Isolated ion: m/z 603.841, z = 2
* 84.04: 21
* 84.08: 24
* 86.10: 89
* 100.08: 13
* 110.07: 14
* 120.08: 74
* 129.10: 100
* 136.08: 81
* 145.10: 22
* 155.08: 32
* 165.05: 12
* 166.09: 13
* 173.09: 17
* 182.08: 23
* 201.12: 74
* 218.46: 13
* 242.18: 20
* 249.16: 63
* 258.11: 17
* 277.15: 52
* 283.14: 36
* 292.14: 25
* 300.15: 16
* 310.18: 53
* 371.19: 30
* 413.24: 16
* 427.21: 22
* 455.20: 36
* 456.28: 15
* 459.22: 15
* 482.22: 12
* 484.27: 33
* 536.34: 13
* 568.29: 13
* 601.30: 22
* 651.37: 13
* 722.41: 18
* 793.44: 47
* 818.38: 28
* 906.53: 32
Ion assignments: 86.10 is immonium L/I; 136.08 is immonium Y; 310.18 is y2; 793.44 is y7; 283.14 is b3-18; 155.08 is b2-18; 906.53 is y8; 371.19 is LAAD internal; 84.08 is immonium K-17; 182.08 is y1; 145.10 is a2; 84.04 is immonium Q-17; 722.41 is y6; 173.09 is b2; 258.11 is AAD internal; 413.24 is ADLL internal; 300.15 is ADL internal; 536.34 is y4; 651.37 is y5
Best hit: ATQLAADLLKY - 0.99
PTMs: none
Chemical formula: C55H91N13O17
Matched intensity: 47%
Source protein: Alpha-catulin (CTNNAL1, Q9UBT7)
Location: 401-411
Stretches of unproven order: A1-T2

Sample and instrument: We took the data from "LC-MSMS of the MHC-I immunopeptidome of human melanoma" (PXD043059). Sampled organism(s): Homo sapiens. Conditions of this sample: extract: MHC class I immunoprecipitated peptides. Keep in mind that nobody digested this sample with a protease before measuring it. Measured on orbitrap.